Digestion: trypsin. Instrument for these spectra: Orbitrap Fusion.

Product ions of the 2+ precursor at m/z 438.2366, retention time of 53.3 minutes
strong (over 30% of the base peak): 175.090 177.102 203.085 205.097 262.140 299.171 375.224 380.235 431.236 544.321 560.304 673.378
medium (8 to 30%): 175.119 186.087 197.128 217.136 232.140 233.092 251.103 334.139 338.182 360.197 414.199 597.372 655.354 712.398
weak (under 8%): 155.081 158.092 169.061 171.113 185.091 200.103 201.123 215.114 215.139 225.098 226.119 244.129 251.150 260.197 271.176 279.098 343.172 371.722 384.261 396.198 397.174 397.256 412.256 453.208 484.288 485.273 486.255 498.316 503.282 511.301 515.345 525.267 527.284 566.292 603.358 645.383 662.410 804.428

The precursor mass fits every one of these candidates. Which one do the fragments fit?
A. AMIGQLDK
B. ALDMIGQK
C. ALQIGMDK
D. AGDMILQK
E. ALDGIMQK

Choice A (AMIGQLDK). For the b and y ions, the match counts are 6 for A, 1 for B, 2 for C, 1 for D and 1 for E.

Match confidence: very high
Marked peaks:
175.090	a2
203.085	b2
244.129	y2-H2O
262.140	y2
299.171	int(IGQ)
375.224	y3
412.256	int(IGQL)
414.199	int(GQLD)
485.273	y4-H2O
486.255	y4-NH3
503.282	y4
560.304	y5
804.428	y7
Likely interfering peptide: GFEIAQGR (2+), giving y1 175.119, b2 205.097, y2 232.140, b3 334.139, y3 360.197, y4 431.236, y5 544.321